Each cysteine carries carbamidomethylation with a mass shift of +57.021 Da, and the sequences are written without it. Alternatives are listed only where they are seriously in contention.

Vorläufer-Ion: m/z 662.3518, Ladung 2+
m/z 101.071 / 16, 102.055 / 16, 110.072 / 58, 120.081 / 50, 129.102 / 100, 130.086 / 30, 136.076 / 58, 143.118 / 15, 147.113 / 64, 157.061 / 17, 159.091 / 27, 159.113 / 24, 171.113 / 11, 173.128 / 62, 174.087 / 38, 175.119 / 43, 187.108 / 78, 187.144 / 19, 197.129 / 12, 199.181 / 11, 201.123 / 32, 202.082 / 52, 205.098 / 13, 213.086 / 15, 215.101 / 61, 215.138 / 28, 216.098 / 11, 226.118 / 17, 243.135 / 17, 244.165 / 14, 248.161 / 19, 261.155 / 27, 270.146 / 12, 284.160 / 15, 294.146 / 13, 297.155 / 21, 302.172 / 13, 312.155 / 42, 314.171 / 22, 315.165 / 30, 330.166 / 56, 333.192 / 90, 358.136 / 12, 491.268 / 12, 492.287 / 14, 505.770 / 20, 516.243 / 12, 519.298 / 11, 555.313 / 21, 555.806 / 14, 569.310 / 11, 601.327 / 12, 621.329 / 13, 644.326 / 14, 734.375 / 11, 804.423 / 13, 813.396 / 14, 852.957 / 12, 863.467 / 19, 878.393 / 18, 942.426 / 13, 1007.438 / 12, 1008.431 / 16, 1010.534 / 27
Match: DVVFNKELMTK (confidence 99%)
Modifications: none
Precursor error: -1.0 ppm
Cleavages seen: 7 of 10
From protein: UDP-glucuronosyltransferase (Ugt2b34, Q8K154)
Location: 132-142
Organism: Mus musculus
Observed mass: 1322.689 Da
Residues whose order the peaks leave open: D1-V2, N5-K6, L8-M9
Assignments:
m/z 101.071 / 16 <none>, 102.055 / 16 <imm E>, 110.072 / 58 <none>, 120.081 / 50 <imm F>, 129.102 / 100 <y1-H2O+>, 130.086 / 30 <y1-NH3+>, 136.076 / 58 <none>, 143.118 / 15 <none>, 147.113 / 64 <y1+>, 157.061 / 17 <none>, 159.091 / 27 <none>, 159.113 / 24 <none>, 171.113 / 11 <none>, 173.128 / 62 <none>, 174.087 / 38 <none>, 175.119 / 43 <none>, 187.108 / 78 <a2+>, 187.144 / 19 <none>, 197.129 / 12 <none>, 199.181 / 11 <none>, 201.123 / 32 <none>, 202.082 / 52 <none>, 205.098 / 13 <none>, 213.086 / 15 <none>, 215.101 / 61 <b2+>, 215.138 / 28 <none>, 216.098 / 11 <none>, 226.118 / 17 <none>, 243.135 / 17 <none>, 244.165 / 14 <none>, 248.161 / 19 <y2+>, 261.155 / 27 <none>, 270.146 / 12 <none>, 284.160 / 15 <none>, 294.146 / 13 <none>, 297.155 / 21 <none>, 302.172 / 13 <none>, 312.155 / 42 <none>, 314.171 / 22 <b3+>, 315.165 / 30 <none>, 330.166 / 56 <none>, 333.192 / 90 <none>, 358.136 / 12 <none>, 491.268 / 12 <none>, 492.287 / 14 <y4+>, 505.770 / 20 <y8++>, 516.243 / 12 <none>, 519.298 / 11 <none>, 555.313 / 21 <y9++>, 555.806 / 14 <none>, 569.310 / 11 <none>, 601.327 / 12 <none>, 621.329 / 13 <y5+>, 644.326 / 14 <none>, 734.375 / 11 <none>, 804.423 / 13 <none>, 813.396 / 14 <none>, 852.957 / 12 <none>, 863.467 / 19 <y7+>, 878.393 / 18 <none>, 942.426 / 13 <none>, 1007.438 / 12 <none>, 1008.431 / 16 <none>, 1010.534 / 27 <y8+>

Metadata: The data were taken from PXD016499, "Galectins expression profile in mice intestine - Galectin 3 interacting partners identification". Derived from Mus musculus. Conditions of this sample: strain: C57BL/6; material: jejunum enterocytes. Protease for the digest: trypsin. The method of fragmentation was HCD.